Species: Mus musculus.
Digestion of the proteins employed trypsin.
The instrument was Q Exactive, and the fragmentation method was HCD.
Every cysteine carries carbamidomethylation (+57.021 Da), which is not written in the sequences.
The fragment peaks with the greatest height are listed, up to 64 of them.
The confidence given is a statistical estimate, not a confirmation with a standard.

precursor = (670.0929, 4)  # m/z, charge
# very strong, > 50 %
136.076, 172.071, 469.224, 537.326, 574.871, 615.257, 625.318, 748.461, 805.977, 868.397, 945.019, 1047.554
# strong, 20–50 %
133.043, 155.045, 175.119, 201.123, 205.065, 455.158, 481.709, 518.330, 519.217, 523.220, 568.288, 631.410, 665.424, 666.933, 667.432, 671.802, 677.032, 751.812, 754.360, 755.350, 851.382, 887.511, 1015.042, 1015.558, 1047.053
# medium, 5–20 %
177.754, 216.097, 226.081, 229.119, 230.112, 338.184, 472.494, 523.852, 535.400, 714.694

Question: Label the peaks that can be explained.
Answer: 175.119 -> y1 | 537.326 -> y4 | 665.424 -> y5 | 518.330 -> y8 2+ | 574.871 -> y9 2+ | 631.410 -> y10 2+ | 666.933 -> y11 2+ | 748.461 -> y12 2+ | 805.977 -> y13 2+ | 887.511 -> y14 2+ | 945.019 -> y15 2+ | 1047.053 -> y17 2+ | 172.071 -> b2 | 155.045 -> b2-NH3 | 226.081 -> b3-NH3 | 455.158 -> b5-NH3 | 201.123 -> internal-DI-CO | 205.065 -> internal-GM[Oxidation] | 229.119 -> internal-DI | 136.076 -> imm. Y | 667.432 -> y11 2+ iso1 | 1047.554 -> y17 2+ iso1

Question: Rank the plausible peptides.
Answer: GNANDIGM[Oxidation]DYDYALLELKKPHKR
Estimated probability: 99%